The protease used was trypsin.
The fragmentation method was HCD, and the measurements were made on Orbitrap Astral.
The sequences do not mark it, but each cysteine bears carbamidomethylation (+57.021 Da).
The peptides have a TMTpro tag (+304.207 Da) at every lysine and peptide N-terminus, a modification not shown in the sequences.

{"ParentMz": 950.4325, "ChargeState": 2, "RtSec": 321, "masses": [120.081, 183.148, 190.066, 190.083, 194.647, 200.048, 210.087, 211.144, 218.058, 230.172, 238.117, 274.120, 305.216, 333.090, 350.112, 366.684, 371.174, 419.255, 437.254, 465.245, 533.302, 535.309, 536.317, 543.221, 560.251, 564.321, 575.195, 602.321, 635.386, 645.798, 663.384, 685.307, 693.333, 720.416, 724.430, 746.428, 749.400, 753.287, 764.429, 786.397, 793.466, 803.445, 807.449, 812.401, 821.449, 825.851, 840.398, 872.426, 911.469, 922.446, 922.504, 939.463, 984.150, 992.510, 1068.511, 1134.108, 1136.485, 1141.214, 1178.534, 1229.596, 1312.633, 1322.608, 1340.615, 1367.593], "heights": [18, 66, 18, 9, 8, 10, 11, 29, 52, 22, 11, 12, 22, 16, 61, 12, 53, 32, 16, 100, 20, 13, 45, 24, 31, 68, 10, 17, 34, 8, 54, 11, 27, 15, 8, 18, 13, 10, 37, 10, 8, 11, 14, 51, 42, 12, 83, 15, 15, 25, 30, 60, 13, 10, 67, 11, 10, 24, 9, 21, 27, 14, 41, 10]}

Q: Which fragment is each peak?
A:
120.08,F immonium
190.08,y2
305.22,whole tag
333.09,y3-NH3
350.11,y3
371.17,internal PIC
419.26,b1
533.30,b2
543.22,y5-NH3
560.25,y5
693.33,b3
812.40,a4
840.40,b4
911.47,a5
922.45,b5-NH3
939.46,b5
1068.51,b6
1312.63,a9
1322.61,b9-H2O
1340.62,b9
1367.59,y12

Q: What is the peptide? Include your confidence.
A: NNCFVESGQPICGN - 0.99